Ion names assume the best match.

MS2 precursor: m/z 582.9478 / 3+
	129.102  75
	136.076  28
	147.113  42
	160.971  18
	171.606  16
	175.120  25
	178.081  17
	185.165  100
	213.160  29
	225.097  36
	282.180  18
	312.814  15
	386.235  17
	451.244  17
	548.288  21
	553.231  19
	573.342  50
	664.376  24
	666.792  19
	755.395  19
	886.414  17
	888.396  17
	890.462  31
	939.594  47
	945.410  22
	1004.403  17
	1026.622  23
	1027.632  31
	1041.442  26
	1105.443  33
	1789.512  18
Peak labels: {"175.120": "y1 +R", "888.396": "y7", "945.410": "y8 +G", "1105.443": "y9 +C[+57.0215]", "553.231": "y9++", "666.792": "y11++ +NI", "213.160": "b2 +VI", "185.165": "a2"}
Proposed peptide: VITTNIC[+57.0215]GSDQHM[+15.9949]VR 0.90
Elemental formula: C70H119N23O25S2; Calculated mass: 1745.8189 Da; Mass error: +1.5 ppm; Explained intensity: 30%; Bonds covered: 6 of 14; From protein: Dehydrogenase (BATR1942_18190, A0ABM5M369); Residues: 50-64; Species: Bacillus atrophaeus; Neutral mass: 1745.822 Da; Order taken from the database: V1-I2, N5-I6, S9-V14

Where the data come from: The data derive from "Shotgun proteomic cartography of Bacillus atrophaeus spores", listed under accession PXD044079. The sample material stems from Bacillus atrophaeus ATCC 9372. Experimental condition: strain: ATCC 9372; material: spores; extract: SDS-PAGE single band, trypsin digest. The digestion used trypsin. Spectra from Q Exactive HF.